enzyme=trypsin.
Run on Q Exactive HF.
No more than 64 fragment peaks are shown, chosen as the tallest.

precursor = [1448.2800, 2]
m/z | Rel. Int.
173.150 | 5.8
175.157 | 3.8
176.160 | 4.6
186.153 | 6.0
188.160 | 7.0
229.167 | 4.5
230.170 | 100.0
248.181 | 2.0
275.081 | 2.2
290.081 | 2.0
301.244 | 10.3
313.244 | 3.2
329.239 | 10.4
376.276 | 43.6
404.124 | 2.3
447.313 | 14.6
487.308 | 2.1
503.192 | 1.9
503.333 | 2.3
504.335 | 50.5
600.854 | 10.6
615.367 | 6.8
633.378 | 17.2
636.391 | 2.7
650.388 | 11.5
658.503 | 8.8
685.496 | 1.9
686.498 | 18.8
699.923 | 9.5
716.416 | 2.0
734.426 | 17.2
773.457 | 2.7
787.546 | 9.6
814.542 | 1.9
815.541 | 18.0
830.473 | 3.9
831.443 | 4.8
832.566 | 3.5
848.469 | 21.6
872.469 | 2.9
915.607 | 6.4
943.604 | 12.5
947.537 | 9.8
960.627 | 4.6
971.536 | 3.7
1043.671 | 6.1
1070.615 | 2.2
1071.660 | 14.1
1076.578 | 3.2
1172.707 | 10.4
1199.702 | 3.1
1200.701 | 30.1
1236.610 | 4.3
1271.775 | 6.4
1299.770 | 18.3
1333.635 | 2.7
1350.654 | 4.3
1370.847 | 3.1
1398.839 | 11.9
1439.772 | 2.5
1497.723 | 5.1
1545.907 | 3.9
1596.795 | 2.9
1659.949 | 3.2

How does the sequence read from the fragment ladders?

Precursor m/z = 1448.2800, charge = 2+, neutral mass = 2894.545 Da.

Take water plus a proton (19.018) as the start and read the y series from the C-terminus:
y1 376.276: +357.258 = K(+229.16)
y2 447.313: +71.037 = A
y3 504.335: +57.022 = G
y4 633.378: +129.043 = E
y5 734.426: +101.048 = T
y6 848.469: +114.043 = N
y7 947.537: +99.068 = V
y8 1076.578: +129.041 = E
y9 1236.610: +160.032 = C(+57.02)
y10 1350.654: +114.044 = N
y11 1497.723: +147.069 = F
y12 1596.795: +99.072 = V
Last y ion to whole peptide (MH+): 1298.76 = unidentified residues

We read the b series from the N-terminus, starting from a proton (1.007):
b1 329.239: +328.232 = V with the terminal +229.16
b2 686.498: +357.259 = K(+229.16)
b3 815.541: +129.043 = E
b4 943.604: +128.063 = Q
b5 1071.660: +128.056 = Q
b6 1200.701: +129.041 = E
b7 1299.770: +99.069 = V
b8 1398.839: +99.069 = V
b9 1545.907: +147.068 = F
b10 1659.949: +114.042 = N

For the matched peptide, [TMT6plex]-VK[TMT6plex]EQQEVVFNC[Carbamidomethyl]EVNTEGAK[TMT6plex], the calculated mass is 2894.542 Da.

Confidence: near certain, 99%
Ion assignments:
  230.170 cleaved tag
  275.081 int. NC[Carbamidomethyl]
  290.081 int. C[Carbamidomethyl]E
  301.244 a1
  329.239 b1
  376.276 y1
  404.124 int. NC[Carbamidomethyl]E
  447.313 y2
  487.308 y3-17
  503.192 int. NC[Carbamidomethyl]EV
  504.335 y3
  615.367 y4-18
  633.378 y4
  658.503 a2
  686.498 b2
  716.416 y5-18
  734.426 y5
  773.457 b9^2+
  787.546 a3
  815.541 b3
  830.473 b10^2+
  831.443 y6-17
  848.469 y6
  915.607 a4
  943.604 b4
  947.537 y7
  1071.660 b5
  1076.578 y8
  1172.707 a6
  1200.701 b6
  1236.610 y9
  1271.775 a7
  1299.770 b7
  1333.635 y10-17
  1350.654 y10
  1370.847 a8
  1398.839 b8
  1439.772 precursor-17^2+
  1497.723 y11
  1545.907 b9
  1596.795 y12
  1659.949 b10